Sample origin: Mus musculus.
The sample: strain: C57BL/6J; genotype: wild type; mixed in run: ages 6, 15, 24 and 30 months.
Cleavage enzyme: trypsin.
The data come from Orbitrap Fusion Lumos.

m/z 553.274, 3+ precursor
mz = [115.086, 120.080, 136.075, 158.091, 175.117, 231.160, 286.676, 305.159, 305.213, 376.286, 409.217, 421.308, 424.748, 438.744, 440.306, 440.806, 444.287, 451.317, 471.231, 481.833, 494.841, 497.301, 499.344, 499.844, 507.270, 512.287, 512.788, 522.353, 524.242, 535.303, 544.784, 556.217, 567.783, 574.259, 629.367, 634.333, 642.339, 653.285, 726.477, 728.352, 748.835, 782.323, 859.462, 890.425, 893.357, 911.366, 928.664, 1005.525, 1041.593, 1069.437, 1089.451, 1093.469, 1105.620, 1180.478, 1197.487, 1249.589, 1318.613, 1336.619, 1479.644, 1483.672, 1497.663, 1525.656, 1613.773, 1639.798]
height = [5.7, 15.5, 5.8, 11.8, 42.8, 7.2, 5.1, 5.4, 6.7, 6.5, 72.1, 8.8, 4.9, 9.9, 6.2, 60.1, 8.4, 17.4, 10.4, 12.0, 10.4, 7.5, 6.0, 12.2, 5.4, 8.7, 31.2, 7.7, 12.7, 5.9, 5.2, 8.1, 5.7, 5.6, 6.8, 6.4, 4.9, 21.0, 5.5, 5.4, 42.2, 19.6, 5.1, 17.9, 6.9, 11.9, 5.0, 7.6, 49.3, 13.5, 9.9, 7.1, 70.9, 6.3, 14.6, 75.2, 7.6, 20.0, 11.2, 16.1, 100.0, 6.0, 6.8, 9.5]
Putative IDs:
1. [TMTpro]-RQGTEEEDSFR, probability 99%
Formula: C62[13C]7H109N19[15N]2O26
Theoretical neutral mass: 1656.8028 Da
Intensity explained: 41%
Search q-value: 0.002
Organism: Mus musculus
Precursor neutral mass: 1656.800 Da
Stretches of unproven order: G3-T4
Marked peaks:
m/z 120.080: imm(F)
m/z 158.091: y1-NH3
m/z 175.117: y1
m/z 231.160: b1²⁺
m/z 286.676: b2-NH3²⁺
m/z 305.159: y2-NH3
m/z 305.213: tag ion
m/z 409.217: y3
m/z 438.744: b5²⁺
m/z 524.242: y4
m/z 567.783: b7²⁺
m/z 629.367: b3-NH3
m/z 653.285: y5
m/z 782.323: y6
m/z 859.462: b5-NH3
m/z 893.357: y7-H2O
m/z 911.366: y7
m/z 1005.525: b6
m/z 1069.437: y9
m/z 1180.478: y10-NH3
m/z 1197.487: y10
m/z 1249.589: b8
m/z 1318.613: b9-H2O
m/z 1336.619: b9
m/z 1483.672: b10